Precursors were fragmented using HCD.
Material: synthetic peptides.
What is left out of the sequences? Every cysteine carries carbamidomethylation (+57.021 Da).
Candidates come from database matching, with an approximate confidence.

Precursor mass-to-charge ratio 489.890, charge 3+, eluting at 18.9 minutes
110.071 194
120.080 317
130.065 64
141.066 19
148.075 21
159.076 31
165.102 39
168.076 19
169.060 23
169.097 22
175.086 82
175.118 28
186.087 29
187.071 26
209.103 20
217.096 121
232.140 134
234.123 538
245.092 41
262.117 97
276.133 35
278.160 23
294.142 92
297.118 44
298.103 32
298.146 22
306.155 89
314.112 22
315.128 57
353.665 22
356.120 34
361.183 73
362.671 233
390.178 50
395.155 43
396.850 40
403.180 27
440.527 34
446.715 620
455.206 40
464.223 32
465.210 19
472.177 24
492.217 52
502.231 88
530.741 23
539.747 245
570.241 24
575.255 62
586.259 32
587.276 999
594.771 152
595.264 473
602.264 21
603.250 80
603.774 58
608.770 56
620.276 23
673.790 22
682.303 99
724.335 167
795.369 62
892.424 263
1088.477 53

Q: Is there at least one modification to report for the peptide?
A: No, none.

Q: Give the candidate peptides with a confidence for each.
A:
  NFQGEPAHPEEGR, very high

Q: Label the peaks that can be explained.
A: 110.071 imm. H, 120.080 imm. F, 159.076 int GE-CO, 169.060 int GE-H2O, 169.097 int PA, 175.118 y1+, 186.087 int QG, 187.071 int GE, 209.103 int AH, 232.140 y2+, 234.123 a2+, 245.092 b2-NH3+, 262.117 b2+, 276.133 int FQ, 294.142 y5++, 297.118 int QGE-H2O, 306.155 int PAH, 315.128 int QGE, 353.665 y6-H2O++, 361.183 y3+, 362.671 y6++, 390.178 b3+, 446.715 y8++, 502.231 y9-H2O++, 530.741 y10-H2O++, 539.747 y10++, 587.276 y5+, 594.771 y11-H2O++, 595.264 y11-NH3++, 603.774 y11++, 724.335 y6+, 795.369 y7+, 892.424 y8+

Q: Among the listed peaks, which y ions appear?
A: y1, y2, y3, y5, y6, y7, y8, y10 and y11.

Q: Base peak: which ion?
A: The annotation at m/z 587.276 is y5+, which stands for the last 5 residues (PEEGR), charge 1+.